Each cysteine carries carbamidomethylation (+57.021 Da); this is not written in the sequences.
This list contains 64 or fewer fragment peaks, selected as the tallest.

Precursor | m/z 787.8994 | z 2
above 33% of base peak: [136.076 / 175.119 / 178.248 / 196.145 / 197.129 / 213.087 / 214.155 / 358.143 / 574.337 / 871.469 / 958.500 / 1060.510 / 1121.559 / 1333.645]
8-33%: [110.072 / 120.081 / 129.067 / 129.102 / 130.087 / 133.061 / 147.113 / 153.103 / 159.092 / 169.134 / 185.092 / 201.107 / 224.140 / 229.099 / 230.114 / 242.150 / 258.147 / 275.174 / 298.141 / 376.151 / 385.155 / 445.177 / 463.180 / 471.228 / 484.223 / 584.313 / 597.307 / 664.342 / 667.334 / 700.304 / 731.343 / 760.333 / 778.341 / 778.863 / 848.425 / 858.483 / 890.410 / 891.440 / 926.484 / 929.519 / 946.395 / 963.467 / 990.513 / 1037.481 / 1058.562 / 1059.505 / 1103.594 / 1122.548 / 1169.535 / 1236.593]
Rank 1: QLPDYSPAEWIQK - firm
Molecular formula: C73H107N17O22
Calculated monoisotopic mass: 1573.7777 Da
Precursor mass error: +4.2 ppm
Cleavages seen: 8 of 12
Fragment annotation: y1 +K at 147.11; y2 +Q at 275.17; y4 +WI at 574.34; y7 +PAE at 871.47; y8 +S at 958.50; y9 +Y at 1121.56; y10 +D at 1236.59; y11 +P at 1333.65; b2 +QL at 242.15; y1-H2O at 129.10; y1-NH3 at 130.09; y2-NH3 at 258.15; b2-H2O at 224.14; b10-H2O at 1169.54; a2 at 214.16; internal PAE at 298.14; internal PDY at 376.15; internal PDYS at 463.18; internal PAEW at 484.22; internal PAEWI at 597.31; Imm-Y at 136.08; Imm-W at 159.09

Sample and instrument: The sample originates from Moorella thermoacetica ATCC 39073. Sample conditions: strain: ATCC 39073. For digestion, trypsin was used. How were the spectra acquired? On Orbitrap Fusion Lumos, using HCD.